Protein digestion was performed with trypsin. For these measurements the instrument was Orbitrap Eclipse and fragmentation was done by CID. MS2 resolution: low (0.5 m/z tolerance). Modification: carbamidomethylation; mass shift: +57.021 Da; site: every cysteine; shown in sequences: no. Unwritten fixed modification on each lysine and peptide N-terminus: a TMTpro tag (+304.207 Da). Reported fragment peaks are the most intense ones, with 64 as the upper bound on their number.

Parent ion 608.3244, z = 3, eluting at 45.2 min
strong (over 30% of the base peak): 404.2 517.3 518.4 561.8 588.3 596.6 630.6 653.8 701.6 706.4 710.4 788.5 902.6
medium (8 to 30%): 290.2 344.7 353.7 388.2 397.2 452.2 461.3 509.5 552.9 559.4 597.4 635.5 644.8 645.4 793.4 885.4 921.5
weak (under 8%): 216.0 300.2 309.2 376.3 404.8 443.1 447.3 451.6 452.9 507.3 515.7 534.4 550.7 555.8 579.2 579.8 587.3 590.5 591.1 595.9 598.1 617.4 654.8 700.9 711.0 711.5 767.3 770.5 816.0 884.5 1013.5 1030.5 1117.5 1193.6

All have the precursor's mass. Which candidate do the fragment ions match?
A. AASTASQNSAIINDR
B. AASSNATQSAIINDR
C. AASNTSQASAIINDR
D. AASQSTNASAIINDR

A; AASTASQNSAIINDR. Per candidate, the matched b and y ions number 21 for A, 12 for B, 12 for C and 11 for D.

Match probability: 0.99
Identified fragments: 290.2: y2, 404.2: y3, 517.3: y4, 630.6: y5, 701.6: y6, 788.5: y7, 902.6: y8, 1030.5: y9, 1117.5: y10, 559.4: y10 2+, 645.4: y12 2+, 376.3: b1, 447.3: b2, 534.4: b3, 635.5: b4, 706.4: b5, 793.4: b6, 921.5: b7, 461.3: b7 2+, 561.8: b9 2+, 1193.6: b10, 653.8: b11 2+, 710.4: b12 2+, 770.5: y7-H2O, 617.4: b4-H2O, 509.5: b8-H2O 2+, 552.9: b9-H2O 2+, 588.3: b10-H2O 2+, 816.0: b14-H2O 2+